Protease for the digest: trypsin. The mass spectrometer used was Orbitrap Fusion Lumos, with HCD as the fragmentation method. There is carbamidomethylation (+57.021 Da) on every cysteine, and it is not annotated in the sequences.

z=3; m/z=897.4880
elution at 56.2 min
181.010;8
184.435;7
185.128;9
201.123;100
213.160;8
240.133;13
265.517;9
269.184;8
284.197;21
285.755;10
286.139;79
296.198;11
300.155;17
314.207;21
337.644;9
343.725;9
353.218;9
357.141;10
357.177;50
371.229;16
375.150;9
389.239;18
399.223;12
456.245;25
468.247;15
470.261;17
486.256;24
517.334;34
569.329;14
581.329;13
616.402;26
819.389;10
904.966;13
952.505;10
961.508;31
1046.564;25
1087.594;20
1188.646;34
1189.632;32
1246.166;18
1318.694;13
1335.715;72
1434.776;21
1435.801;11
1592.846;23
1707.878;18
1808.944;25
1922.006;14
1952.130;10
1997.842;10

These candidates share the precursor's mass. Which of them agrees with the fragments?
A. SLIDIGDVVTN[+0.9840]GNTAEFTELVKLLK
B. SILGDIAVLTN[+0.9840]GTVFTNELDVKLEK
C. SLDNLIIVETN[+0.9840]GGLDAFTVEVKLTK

B, namely SILGDIAVLTN[+0.9840]GTVFTNELDVKLEK.

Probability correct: 0.98
Peak identities: internal IA = 185.128; b2 = 201.123; internal VL = 213.160; internal ILG = 284.197; internal LGD = 286.139; b3-H2O = 296.198; internal DIA = 300.155; b3 = 314.207; b4-H2O = 353.218; internal NEL = 357.177; b4 = 371.229; internal TN[+0.9840]GT = 375.150; y3 = 389.239; internal ILGD = 399.223; b5-H2O = 468.247; b5 = 486.256; y4 = 517.334; b6-H2O = 581.329; y5 = 616.402; y16 2+ = 904.966; y17-H2O 2+ = 952.505; y17 2+ = 961.508; y19 2+ = 1046.564; y9 = 1087.594; y10 = 1188.646; y11-NH3 = 1318.694; y11 = 1335.715; y12 = 1434.776; y14 = 1592.846; y15 = 1707.878; y17 = 1922.006